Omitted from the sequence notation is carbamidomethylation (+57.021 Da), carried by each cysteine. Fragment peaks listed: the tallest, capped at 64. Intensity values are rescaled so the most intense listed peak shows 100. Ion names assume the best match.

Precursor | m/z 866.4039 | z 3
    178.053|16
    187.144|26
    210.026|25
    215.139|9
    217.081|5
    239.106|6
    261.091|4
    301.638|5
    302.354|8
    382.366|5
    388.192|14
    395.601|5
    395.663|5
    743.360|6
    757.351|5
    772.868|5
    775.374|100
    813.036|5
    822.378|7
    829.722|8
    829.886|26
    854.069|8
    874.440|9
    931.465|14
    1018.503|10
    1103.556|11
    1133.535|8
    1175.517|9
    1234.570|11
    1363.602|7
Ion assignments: 775.374 y7 | 388.192 y7^2 | 874.440 y8 +V | 931.465 y9 +G | 1018.503 y10 +S | 1133.535 y11 +D | 1234.570 y12 +T | 1363.602 y13 +E | 215.139 b2 +TI | 1103.556 b10 | 187.144 a2 | 217.081 internal SE | 261.091 internal EM
Proposed sequence: TISQIKSESEMETDSGVPQNTGMK
Posterior probability: 0.90
Alternatives: -
Chemical formula: C105H177N29O43S2; Calculated monoisotopic mass: 2596.1996 Da; Bonds covered: 9 of 23; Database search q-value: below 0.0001; Protein match: La-related protein 7 (LARP7, Q4G0J3); Residues: 405-428; Neutral mass: 2596.190 Da; Residues whose order the peaks leave open: T1-I2, S3-E10, P18-K24

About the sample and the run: Sample species: Homo sapiens. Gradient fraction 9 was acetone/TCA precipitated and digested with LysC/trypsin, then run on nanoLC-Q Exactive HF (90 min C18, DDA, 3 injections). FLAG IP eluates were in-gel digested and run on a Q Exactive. Proteins were subjected to digestion with trypsin.